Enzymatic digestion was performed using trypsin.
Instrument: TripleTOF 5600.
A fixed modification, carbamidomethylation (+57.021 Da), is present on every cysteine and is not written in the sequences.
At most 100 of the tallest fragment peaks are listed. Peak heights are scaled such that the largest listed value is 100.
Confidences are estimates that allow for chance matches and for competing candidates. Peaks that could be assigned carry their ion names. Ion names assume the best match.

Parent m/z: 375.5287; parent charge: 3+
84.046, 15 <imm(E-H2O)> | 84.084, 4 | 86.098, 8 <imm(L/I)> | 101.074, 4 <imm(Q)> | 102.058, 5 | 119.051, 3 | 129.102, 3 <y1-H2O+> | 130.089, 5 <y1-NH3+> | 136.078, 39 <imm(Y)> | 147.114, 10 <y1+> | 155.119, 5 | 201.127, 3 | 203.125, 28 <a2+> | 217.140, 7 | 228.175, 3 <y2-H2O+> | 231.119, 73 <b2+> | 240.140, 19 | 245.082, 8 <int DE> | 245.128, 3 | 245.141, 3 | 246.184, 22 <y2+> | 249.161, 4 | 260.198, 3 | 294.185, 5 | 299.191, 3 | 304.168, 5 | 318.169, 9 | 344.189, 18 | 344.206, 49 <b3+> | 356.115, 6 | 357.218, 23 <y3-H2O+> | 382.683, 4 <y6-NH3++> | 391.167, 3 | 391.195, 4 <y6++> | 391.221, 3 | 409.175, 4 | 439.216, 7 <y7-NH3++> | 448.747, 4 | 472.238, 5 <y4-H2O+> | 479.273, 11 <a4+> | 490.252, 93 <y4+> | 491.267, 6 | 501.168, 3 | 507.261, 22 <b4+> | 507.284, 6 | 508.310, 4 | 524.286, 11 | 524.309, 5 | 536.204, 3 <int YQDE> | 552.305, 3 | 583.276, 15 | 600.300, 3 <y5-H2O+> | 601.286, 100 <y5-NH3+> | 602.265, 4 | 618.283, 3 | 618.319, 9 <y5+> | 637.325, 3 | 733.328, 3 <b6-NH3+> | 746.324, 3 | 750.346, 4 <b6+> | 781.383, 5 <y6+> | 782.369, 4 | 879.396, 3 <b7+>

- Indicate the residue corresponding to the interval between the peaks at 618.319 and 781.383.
  The difference is 163.064, which corresponds to tyrosine (Y), residue mass 163.063.

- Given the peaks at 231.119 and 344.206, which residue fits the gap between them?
  Subtraction gives 113.087, which matches the residue mass of leucine or isoleucine (L/I) (113.084).

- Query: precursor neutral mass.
  By the relation M = (m/z − 1.00728) × 3, M is 1123.564 Da.

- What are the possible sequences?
  VMIYQDEVK (0.99)